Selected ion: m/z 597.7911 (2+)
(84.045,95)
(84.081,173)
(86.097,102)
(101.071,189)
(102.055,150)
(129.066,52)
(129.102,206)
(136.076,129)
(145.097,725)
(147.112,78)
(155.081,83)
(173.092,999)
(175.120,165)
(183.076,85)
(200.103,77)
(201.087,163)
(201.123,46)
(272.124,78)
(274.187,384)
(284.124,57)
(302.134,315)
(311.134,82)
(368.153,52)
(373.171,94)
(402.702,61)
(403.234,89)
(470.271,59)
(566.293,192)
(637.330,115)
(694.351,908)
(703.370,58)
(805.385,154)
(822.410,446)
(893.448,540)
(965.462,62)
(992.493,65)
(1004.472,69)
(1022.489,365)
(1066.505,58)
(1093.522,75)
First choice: TAEAQGAYEVR
ID confidence: 99%
Modifications: none
Formula: C50H79N15O19
Error: -0.0 ppm
Explained intensity: 87%
Cleavages seen: 10 of 10
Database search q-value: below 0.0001
Fragment annotation: 175.120 y1 +R, 274.187 y2 +V, 403.234 y3 +E, 566.293 y4 +Y, 637.330 y5 +A, 694.351 y6 +G, 822.410 y7 +Q, 893.448 y8 +A, 1022.489 y9 +E, 1093.522 y10 +A, 173.092 b2 +TA, 302.134 b3 +E, 373.171 b4 +A, 805.385 y7-NH3, 402.702 y7-H2O++, 1004.472 y9-H2O, 155.081 b2-H2O, 284.124 b3-H2O, 145.097 a2, 129.066 GA internal, 183.076 AE-H2O internal, 200.103 AQ internal, 201.087 AE internal, 272.124 AEA internal, 84.045 imm(E-H2O), 101.071 imm(Q), 102.055 imm(E), 136.076 imm(Y)

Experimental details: Species sampled: Arabidopsis thaliana. Sample conditions: material: seedlings; time: 8 days growth, 6 h biotin labelling; medium: liquid medium; extract: streptavidin-purified biotinylated proteins, on-bead trypsin digest. Peptides were produced with trypsin as the protease. The instrument used was Q Exactive Plus.